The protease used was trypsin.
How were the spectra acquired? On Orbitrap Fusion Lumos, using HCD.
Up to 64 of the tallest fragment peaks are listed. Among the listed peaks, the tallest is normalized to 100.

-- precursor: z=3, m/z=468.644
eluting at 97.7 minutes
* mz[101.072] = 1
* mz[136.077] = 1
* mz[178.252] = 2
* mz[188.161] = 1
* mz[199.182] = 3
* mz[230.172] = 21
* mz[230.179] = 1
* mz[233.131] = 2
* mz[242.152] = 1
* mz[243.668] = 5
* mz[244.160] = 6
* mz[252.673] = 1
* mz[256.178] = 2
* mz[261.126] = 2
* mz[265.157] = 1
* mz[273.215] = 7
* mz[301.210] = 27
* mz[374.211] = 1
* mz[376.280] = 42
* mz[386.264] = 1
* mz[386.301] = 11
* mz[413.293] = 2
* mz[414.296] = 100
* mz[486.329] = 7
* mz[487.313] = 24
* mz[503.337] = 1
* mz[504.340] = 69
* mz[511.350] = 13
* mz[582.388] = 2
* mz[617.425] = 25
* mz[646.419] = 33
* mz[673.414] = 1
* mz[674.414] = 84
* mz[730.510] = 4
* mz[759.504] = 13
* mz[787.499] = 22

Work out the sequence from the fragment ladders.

A neutral mass of 1402.910 Da follows from the precursor at m/z 468.644 with charge 3+.

y ladder, read from the C-terminal end, beginning with water plus a proton (19.018):
y1 376.280: +357.262 = K(+229.16)
y2 504.340: +128.060 = Q
y3 617.425: +113.085 = L/I
y4 730.510: +113.085 = L/I
MH+ - last y ion: 673.41 = an unresolved gap

From the N-terminus, the b series, with one proton (1.007) as its origin:
b1 301.210: +300.203 = A with the terminal +229.16
b2 414.296: +113.086 = L/I
b3 511.350: +97.054 = P
b4 674.414: +163.064 = Y
b5 787.499: +113.085 = L/I
Whole peptide (MH+, less water) minus the last b ion: 598.41 = an unresolved gap

The spectrum is assigned to (+229.16)-ALPYLIQK(+229.16), calculated mass 1402.895 Da. The steps do not tell L from I, so the letters chosen there are not shown by the ladders.

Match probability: 0.99
Fragment assignments: immonium Q at 101.072; immonium Y at 136.077; intact tag at 230.172; internal PY-CO at 233.131; internal IQ at 242.152; y2-NH3++ at 244.160; y2++ at 252.673; internal PY at 261.126; a1 at 273.215; b1 at 301.210; internal LPY at 374.211; y1 at 376.280; a2 at 386.301; b2 at 414.296; y2-H2O at 486.329; y2-NH3 at 487.313; y2 at 504.340; b3 at 511.350; y3 at 617.425; a4 at 646.419; b4 at 674.414; y4 at 730.510; a5 at 759.504; b5 at 787.499